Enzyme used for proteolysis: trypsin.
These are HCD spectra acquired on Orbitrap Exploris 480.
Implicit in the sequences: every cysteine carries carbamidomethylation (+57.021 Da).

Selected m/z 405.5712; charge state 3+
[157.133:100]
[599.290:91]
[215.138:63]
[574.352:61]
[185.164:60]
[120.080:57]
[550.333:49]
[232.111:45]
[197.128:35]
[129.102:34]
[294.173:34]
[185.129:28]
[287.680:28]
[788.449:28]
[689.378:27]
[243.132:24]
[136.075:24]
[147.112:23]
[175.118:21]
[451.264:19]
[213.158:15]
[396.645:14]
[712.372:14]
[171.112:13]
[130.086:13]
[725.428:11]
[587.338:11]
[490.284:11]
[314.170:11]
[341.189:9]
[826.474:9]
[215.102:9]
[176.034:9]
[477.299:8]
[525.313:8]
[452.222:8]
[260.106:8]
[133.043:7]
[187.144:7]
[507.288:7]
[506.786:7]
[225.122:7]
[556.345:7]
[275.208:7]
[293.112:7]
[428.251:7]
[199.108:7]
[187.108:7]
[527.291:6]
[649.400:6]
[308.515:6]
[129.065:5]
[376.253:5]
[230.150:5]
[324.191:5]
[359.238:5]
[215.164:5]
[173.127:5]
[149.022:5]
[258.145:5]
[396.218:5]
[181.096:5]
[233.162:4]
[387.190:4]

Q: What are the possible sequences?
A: ALEIVDPTTKK (confidence 99%)

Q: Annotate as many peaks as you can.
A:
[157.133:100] a2
[599.290:91] ?
[215.138:63] ?
[574.352:61] y5
[185.164:60] ?
[120.080:57] ?
[550.333:49] ?
[232.111:45] ?
[197.128:35] ?
[129.102:34] y1-H2O
[294.173:34] ?
[185.129:28] b2
[287.680:28] y5++
[788.449:28] y7
[689.378:27] y6
[243.132:24] ?
[136.075:24] ?
[147.112:23] y1
[175.118:21] ?
[451.264:19] y8++
[213.158:15] ?
[396.645:14] ?
[712.372:14] ?
[171.112:13] ?
[130.086:13] y1-NH3
[725.428:11] ?
[587.338:11] ?
[490.284:11] ?
[314.170:11] b3
[341.189:9] ?
[826.474:9] ?
[215.102:9] ?
[176.034:9] ?
[477.299:8] y4
[525.313:8] ?
[452.222:8] ?
[260.106:8] ?
[133.043:7] ?
[187.144:7] ?
[507.288:7] y9-H2O++ 13C
[506.786:7] y9-H2O++
[225.122:7] ?
[556.345:7] y5-H2O
[275.208:7] y2
[293.112:7] ?
[428.251:7] PTTK internal
[199.108:7] ?
[187.108:7] ?
[527.291:6] ?
[649.400:6] ?
[308.515:6] ?
[129.065:5] ?
[376.253:5] y3
[230.150:5] y4-H2O++
[324.191:5] ?
[359.238:5] ?
[215.164:5] ?
[173.127:5] ?
[149.022:5] ?
[258.145:5] ?
[396.218:5] ?
[181.096:5] ?
[233.162:4] ?
[387.190:4] ?

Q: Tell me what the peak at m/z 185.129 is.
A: You are looking at b2 at m/z 185.129, which corresponds to the first 2 residues (AL), charge 1+.

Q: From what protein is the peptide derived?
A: MIF4G domain-containing protein (ifg-1, A0A486WX07), residues 145 to 155.

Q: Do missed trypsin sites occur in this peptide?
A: Yes; the enzyme missed 1, after K10.

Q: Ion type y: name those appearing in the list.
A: y1, y2, y3, y4, y5, y6, y7 and y8.